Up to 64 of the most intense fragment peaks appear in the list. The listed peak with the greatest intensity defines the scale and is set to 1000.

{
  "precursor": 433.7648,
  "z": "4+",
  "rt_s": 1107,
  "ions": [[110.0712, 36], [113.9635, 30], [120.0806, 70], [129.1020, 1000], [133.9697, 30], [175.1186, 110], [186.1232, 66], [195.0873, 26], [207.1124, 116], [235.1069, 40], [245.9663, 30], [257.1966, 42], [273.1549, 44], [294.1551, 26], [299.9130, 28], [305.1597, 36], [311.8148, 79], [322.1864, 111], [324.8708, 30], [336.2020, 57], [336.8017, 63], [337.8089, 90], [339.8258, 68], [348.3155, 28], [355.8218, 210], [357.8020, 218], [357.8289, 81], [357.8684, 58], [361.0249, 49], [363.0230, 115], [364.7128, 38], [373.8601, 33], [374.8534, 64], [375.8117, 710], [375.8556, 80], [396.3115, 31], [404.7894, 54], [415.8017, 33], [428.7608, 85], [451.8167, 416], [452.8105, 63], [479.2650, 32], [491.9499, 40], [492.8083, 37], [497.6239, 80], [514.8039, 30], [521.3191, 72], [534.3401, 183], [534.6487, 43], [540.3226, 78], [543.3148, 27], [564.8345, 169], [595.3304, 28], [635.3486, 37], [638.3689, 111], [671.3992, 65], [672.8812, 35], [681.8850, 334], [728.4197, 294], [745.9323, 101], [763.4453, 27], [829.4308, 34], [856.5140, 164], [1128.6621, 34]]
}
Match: IKKSFSGKKGHVLFR
Confidence: high
Mods: none | Elemental formula: C81H134N24O18 | Calculated mass: 1731.0308 Da | Error: -0.4 ppm | Intensity explained: 36% | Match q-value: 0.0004 | Taxon: Homo sapiens | Observed mass: 1731.030 Da | Residues the ladder does not order: V12-L13
Peak identities:
m/z 110.0712: immonium H
m/z 120.0806: immonium F
m/z 175.1186: y1
m/z 273.1549: int(SGK)
m/z 294.1551: int(GHV)
m/z 305.1597: y2-NH3
m/z 322.1864: y2
m/z 336.2020: y5²⁺
m/z 364.7128: y6²⁺
m/z 428.7608: y7²⁺
m/z 492.8083: y8²⁺
m/z 497.6239: y13³⁺
m/z 521.3191: y9²⁺
m/z 534.3401: y4
m/z 540.3226: y14³⁺
m/z 564.8345: y10²⁺
m/z 638.3689: y11²⁺
m/z 671.3992: y5
m/z 672.8812: y12-H2O²⁺
m/z 681.8850: y12²⁺
m/z 728.4197: y6
m/z 745.9323: y13²⁺
m/z 856.5140: y7
m/z 1128.6621: y10

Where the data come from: Sample from Homo sapiens. Experimental condition: material: tumor tissue; clinical group: clear cell renal cell carcinoma; extract: HLA class II peptides (Tü39 and L243 immunoprecipitation). No digest: the peptides were measured without adding a protease. The instrument was LTQ Orbitrap, and the fragmentation method was HCD.